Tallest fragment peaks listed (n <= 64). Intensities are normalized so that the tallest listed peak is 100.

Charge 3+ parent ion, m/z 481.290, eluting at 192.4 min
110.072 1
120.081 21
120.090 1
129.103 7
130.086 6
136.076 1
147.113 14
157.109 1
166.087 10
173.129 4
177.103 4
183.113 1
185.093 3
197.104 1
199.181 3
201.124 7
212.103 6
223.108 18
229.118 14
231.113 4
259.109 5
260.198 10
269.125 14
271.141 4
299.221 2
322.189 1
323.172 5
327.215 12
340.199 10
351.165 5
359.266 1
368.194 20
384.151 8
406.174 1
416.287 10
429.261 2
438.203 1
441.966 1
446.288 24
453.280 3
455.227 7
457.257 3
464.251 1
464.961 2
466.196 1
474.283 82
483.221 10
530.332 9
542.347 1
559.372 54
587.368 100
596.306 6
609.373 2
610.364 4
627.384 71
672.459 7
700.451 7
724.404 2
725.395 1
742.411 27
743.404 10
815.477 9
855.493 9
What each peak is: 120.081 immonium F, 129.103 y1-18, 130.086 y1-17, 147.113 y1, 197.104 b2-17, 201.124 internal ID-28, 212.103 internal PN, 229.118 internal ID, 260.198 y2, 269.125 internal PNG, 271.141 internal NGV, 299.221 a3, 327.215 b3, 359.266 y3, 368.194 internal PNGV, 384.151 internal DPNG, 416.287 y4, 446.288 a4, 457.257 b4-17, 474.283 b4, 530.332 y5, 559.372 a5, 587.368 b5, 627.384 y6, 672.459 a6, 700.451 b6, 724.404 y7-18, 742.411 y7, 815.477 b7, 855.493 y8
Match: RGLFIIDPNGVIK, probability 99%
Modified residues: none
Formula: C67H112N18O17
Bonds covered: 10 of 12
From protein: Thioredoxin-dependent peroxide reductase, mitochondrial (PRDX3, P30048)
Location: 184-196
Protein's organism: Homo sapiens
Neutral mass: 1440.848 Da

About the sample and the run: The sample is from Homo sapiens. Experimental condition: strain: HEK293T; material: cells; method: Q Exactive, data-dependent MS/MS. How were the ions fragmented? By HCD.